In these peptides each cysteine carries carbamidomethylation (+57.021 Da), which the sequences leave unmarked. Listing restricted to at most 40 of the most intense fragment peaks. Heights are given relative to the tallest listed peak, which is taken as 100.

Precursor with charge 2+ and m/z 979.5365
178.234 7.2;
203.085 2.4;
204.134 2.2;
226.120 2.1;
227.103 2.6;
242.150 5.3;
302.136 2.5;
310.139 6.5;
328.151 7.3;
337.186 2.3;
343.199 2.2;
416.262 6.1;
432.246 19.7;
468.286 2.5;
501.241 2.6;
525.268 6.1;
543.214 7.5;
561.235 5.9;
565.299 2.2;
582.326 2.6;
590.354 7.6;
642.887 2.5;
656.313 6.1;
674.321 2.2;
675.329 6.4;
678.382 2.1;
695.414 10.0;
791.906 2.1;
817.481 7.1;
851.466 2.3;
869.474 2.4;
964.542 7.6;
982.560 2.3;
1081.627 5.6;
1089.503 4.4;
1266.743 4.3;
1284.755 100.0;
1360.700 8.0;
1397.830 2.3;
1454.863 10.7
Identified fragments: 204.134 -> y2 +GK | 590.354 -> y6 | 817.481 -> y8 +NI | 1284.755 -> y13 | 642.887 -> y13 2+ | 1397.830 -> y14 +L | 1454.863 -> y15 +G | 203.085 -> b2 +AM | 561.235 -> b6 | 674.321 -> b7 +L | 1266.743 -> y13-H2O | 656.313 -> b7-H2O | 242.150 -> int. AGL | 302.136 -> int. TEA | 468.286 -> int. PGSII | 582.326 -> int. PGSIIN
Proposed peptides:
* AMTEAGLPGSIINISSIVGK (confidence 90%)
Calculated monoisotopic mass: 1957.0554 Da
Intensity explained: 57%
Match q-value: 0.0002
Species: Trichoplusia ni

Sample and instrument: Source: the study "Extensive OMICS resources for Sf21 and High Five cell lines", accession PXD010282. The study covers Spodoptera frugiperda and Trichoplusia ni. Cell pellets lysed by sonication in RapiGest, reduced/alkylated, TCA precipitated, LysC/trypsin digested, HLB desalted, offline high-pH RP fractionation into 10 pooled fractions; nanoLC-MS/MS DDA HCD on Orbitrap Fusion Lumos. Conditions of this sample: strain: High Five; material: cells; extract: tryptic peptides, high pH reversed-phase prefractionated; method: MaxQuant Andromeda peak list, HCD FTMS. Proteins were cut into peptides with trypsin. Fragment m/z values are singly charged equivalents where a charge could be assigned, and as recorded otherwise.